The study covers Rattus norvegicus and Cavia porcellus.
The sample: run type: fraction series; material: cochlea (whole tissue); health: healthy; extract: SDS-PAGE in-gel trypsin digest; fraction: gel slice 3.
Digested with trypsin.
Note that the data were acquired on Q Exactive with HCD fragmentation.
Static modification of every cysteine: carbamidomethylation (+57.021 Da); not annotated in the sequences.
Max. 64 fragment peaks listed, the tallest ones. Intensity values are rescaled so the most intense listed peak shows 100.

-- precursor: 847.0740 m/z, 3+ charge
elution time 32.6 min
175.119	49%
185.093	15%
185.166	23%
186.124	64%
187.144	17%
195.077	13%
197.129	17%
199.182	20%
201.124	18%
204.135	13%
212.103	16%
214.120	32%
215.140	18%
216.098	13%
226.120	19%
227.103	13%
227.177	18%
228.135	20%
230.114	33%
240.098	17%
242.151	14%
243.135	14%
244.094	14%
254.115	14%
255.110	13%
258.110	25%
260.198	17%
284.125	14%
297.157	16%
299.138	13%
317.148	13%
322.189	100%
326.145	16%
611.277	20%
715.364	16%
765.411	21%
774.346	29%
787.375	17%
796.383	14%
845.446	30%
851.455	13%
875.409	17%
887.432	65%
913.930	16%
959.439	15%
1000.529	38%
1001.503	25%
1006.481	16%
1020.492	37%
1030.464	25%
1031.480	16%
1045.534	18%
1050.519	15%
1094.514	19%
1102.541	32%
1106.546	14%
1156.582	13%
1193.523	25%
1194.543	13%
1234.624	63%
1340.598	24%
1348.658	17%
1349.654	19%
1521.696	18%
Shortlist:
1. NVTQSPSFSAGDNPHILYSSDFR (prob. 90%)
Chemical formula: C111H163N31O38; Theoretical neutral mass: 2538.1775 Da; Measured neutral mass: 2538.200 Da
Peak labels:
322.189 → y2
887.432 → y7
186.124 → a2
1234.624 → y10
175.119 → y1
214.120 → b2
774.346 → y6
611.277 → y5
1349.654 → y11 iso1
1521.696 → b15-H2O
1348.658 → y11
787.375 → y14-H2O(2+)
297.157 → b3-H2O
254.115 → y4-NH3(2+)
244.094 → AGD internal
796.383 → y14(2+)
299.138 → TQS-H2O internal
216.098 → SAG internal
317.148 → TQS internal